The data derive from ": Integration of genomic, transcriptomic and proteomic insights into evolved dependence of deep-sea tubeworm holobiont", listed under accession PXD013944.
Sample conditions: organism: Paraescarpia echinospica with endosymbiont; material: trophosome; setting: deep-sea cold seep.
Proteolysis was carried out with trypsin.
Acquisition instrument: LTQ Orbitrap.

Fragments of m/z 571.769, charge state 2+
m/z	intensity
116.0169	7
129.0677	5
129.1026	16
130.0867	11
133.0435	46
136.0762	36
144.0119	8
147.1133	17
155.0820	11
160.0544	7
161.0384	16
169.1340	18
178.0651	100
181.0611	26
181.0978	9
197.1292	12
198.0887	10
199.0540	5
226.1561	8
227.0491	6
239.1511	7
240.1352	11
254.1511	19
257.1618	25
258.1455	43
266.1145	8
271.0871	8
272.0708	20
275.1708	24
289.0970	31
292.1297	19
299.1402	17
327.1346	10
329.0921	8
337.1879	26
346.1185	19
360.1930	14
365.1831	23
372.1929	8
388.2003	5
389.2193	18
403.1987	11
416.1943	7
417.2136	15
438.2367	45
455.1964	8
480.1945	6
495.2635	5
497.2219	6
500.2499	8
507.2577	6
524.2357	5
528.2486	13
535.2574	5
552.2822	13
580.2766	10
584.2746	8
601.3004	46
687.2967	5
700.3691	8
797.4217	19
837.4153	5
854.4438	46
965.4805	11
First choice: C[Carbamidomethyl]QGPVYYQK
Confidence in the match: confident
Mods: carbamidomethylation on C1
Molecular formula: C51H75N13O15S
Calculated monoisotopic mass: 1141.5226 Da
Explained intensity: 62%
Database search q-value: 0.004
Precursor neutral mass: 1141.523 Da
Residues the ladder does not order: C1-Q2
Fragment assignments: 854.4438 -> y7, 601.3004 -> y4, 133.0435 -> a1, 438.2367 -> y3, 258.1455 -> y2-NH3, 136.0762 -> immonium Y, 289.0970 -> b2, 257.1618 -> y2-H2O, 275.1708 -> y2, 272.0708 -> b2-NH3, 292.1297 -> internal YQ, 797.4217 -> y6, 346.1185 -> b3, 254.1511 -> internal GPV, 169.1340 -> internal PV-CO, 147.1133 -> y1, 299.1402 -> internal YY-CO, 129.1026 -> y1-H2O, 417.2136 -> internal GPVY, 360.1930 -> internal PVY, 197.1292 -> internal PV, 155.0820 -> internal GP, 130.0867 -> y1-NH3, 965.4805 -> y8-NH3, 327.1346 -> internal YY, 455.1964 -> internal YYQ, 584.2746 -> y4-NH3, 329.0921 -> b3-NH3, 271.0871 -> b2-H2O, 700.3691 -> y5, 687.2967 -> b6-H2O, 524.2357 -> b5-H2O, 837.4153 -> y7-NH3